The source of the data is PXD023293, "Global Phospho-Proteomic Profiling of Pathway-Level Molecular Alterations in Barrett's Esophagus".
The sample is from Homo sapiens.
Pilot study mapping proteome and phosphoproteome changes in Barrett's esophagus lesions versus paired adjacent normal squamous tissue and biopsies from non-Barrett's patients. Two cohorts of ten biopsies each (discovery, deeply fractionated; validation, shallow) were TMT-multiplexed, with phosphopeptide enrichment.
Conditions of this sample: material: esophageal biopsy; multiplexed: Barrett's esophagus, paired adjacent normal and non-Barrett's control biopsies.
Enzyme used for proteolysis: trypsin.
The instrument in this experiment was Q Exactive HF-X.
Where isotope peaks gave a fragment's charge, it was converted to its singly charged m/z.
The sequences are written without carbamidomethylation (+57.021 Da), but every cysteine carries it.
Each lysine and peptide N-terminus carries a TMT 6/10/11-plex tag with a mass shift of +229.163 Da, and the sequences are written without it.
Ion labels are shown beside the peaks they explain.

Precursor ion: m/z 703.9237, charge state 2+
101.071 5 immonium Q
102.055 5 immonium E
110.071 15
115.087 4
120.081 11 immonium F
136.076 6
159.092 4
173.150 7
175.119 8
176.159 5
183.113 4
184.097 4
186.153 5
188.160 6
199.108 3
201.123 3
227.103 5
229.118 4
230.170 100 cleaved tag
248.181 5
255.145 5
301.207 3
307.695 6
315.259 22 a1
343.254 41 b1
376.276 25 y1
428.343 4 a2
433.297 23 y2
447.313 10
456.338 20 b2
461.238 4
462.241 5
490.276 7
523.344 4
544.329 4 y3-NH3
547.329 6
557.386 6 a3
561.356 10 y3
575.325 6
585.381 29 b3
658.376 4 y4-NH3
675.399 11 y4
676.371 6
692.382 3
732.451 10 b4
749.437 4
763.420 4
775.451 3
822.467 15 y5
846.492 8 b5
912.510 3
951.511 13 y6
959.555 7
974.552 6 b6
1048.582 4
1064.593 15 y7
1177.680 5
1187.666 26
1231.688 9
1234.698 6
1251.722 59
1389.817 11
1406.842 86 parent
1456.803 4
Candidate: LLEFNQGK
Match confidence: confident
Modifications: only the fixed ones
Formula: C59[13C]8H109N13[15N]2O17
Theoretical neutral mass: 1405.8335 Da
Mass error: -0.5 ppm
Protein match: Glycine--tRNA ligase (GARS1, P41250)
Taxon: Homo sapiens
Residues whose order the peaks leave open: none